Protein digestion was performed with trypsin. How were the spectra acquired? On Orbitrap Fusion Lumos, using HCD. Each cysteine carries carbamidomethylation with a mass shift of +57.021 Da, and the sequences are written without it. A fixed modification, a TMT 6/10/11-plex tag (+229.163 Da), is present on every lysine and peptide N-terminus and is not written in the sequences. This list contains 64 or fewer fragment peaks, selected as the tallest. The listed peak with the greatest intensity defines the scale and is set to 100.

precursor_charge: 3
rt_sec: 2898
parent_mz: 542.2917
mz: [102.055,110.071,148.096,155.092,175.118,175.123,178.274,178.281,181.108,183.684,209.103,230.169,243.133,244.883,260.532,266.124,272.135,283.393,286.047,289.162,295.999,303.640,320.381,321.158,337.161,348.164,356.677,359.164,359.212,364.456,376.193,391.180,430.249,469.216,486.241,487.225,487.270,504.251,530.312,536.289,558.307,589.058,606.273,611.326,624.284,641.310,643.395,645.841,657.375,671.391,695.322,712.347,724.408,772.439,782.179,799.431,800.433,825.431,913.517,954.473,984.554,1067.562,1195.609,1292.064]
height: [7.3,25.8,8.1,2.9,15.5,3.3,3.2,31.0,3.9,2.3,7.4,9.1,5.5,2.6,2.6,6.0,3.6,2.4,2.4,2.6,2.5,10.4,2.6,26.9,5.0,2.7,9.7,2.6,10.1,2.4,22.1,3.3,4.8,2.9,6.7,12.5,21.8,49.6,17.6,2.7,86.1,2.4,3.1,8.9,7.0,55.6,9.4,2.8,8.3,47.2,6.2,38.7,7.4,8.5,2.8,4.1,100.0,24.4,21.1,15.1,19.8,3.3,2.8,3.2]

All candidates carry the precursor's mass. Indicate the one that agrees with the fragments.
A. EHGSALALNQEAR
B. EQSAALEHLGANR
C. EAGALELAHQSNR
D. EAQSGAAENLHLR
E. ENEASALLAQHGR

Best fit: C
b and y ions with a match: 2 for A, 5 for B, 20 for C, 6 for D and 2 for E.

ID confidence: 0.99
Peaks accounted for: imm E 102.055, imm H 110.071, y1 175.118, int AH-CO 181.108, int AH 209.103, cleaved tag 230.169, int LE 243.133, int HQ 266.124, y2-NH3 272.135, y2 289.162, y5++ 321.158, int AHQ 337.161, y6-NH3++ 348.164, y6++ 356.677, y3-NH3 359.164, b1 359.212, y3 376.193, b2 430.249, y4-H2O 486.241, y4-NH3 487.225, b3 487.270, y4 504.251, a4 530.312, p-H2O+++ 536.289, b4 558.307, y5-NH3 624.284, y5 641.310, a5 643.395, b5 671.391, y6-NH3 695.322, y6 712.347, a6 772.439, b6 800.433, y7 825.431, b7 913.517, y8 954.473, b8 984.554, y9 1067.562, y11 1195.609